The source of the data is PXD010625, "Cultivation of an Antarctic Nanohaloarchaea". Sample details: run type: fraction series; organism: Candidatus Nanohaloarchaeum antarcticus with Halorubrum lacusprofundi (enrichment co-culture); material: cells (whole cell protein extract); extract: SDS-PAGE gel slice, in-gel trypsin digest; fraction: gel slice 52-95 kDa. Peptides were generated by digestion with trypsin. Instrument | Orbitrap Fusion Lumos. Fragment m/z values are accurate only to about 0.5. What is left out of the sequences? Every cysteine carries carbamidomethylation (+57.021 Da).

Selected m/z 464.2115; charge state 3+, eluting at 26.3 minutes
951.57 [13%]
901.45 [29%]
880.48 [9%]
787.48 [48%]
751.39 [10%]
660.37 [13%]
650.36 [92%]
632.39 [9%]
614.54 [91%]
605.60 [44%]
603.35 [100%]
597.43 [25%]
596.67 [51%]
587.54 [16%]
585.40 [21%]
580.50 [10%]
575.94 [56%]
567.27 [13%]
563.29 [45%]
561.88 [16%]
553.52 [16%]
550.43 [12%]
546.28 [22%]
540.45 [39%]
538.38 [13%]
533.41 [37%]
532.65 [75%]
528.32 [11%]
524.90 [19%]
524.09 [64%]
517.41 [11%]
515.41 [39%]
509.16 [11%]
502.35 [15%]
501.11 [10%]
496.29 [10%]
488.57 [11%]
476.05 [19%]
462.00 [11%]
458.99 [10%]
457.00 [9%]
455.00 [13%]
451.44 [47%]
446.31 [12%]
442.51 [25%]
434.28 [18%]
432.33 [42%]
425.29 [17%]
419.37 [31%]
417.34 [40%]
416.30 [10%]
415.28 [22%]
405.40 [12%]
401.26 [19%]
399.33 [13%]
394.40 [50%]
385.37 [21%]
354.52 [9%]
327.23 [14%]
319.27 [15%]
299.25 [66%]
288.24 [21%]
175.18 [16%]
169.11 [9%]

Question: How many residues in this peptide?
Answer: It has 11 residues.

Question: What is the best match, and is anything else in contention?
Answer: YYYNHSMLSGR
Assignment confidence: high, 99%

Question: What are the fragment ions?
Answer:
mz,ion
175.18,y1
319.27,y3
432.33,y4
563.29,y5
650.36,y6
787.48,y7
394.40,y7^2
901.45,y8
451.44,y8^2
532.65,y9^2
614.54,y10^2
327.23,b2
580.50,b9^2
546.28,y5-NH3
632.39,y6-H2O
299.25,a2

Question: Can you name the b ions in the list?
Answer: b2 and b9.

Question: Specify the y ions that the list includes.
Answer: y1, y3, y4, y5, y6, y7, y8, y9 and y10.

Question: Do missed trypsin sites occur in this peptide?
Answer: Count: 0.

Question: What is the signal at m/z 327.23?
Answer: m/z 327.23 = b2; the first 2 residues (YY), charge 1+.